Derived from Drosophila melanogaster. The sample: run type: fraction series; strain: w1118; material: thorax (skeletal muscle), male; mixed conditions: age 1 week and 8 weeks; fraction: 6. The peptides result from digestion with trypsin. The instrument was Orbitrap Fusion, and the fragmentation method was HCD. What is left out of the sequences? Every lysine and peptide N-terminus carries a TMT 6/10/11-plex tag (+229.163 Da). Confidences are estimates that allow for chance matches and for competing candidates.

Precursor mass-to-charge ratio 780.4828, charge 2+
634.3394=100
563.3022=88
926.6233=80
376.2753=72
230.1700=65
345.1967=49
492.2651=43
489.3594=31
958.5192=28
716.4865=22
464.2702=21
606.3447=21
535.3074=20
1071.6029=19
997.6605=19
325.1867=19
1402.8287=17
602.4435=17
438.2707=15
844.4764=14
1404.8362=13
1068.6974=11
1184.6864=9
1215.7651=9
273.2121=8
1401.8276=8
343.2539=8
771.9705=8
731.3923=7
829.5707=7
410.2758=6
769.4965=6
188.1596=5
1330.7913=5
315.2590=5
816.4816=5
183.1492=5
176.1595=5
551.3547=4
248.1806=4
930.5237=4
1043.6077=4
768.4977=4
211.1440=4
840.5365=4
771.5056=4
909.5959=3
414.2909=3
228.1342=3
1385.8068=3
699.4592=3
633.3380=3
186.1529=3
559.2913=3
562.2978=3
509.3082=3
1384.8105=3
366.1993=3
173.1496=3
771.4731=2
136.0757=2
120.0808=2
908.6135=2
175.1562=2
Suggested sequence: DFAAPLNLIK [99%]
Monoisotopic mass: 1558.9489 Da | Matched intensity: 86% | Source protein: E3 ubiquitin-protein ligase parkin (park, Q7KTX7) | Residues: 242-251 | Species: Drosophila melanogaster | Order taken from the database: none
What each peak is:
b4: 634.34
b3: 563.30
y6: 926.62
y1: 376.28
cleaved tag: 230.17
b1: 345.20
b2: 492.27
y2: 489.36
b7: 958.52
y4: 716.49
a2: 464.27
a4: 606.34
a3: 535.31
b8: 1071.60
y7: 997.66
int(PLN): 325.19
y3: 602.44
int(PLNL): 438.27
b6: 844.48
y8: 1068.70
b9: 1184.69
y9: 1215.77
precursor-NH3++: 771.97
b5: 731.39
y5: 829.57
a6: 816.48
int(PL-CO): 183.15
int(PLNLI): 551.35
a7: 930.52
a8: 1043.61
int(PL): 211.14
y6-NH3: 909.60
int(LN): 228.13
y4-NH3: 699.46
precursor-H2O++: 771.47
immonium F: 120.08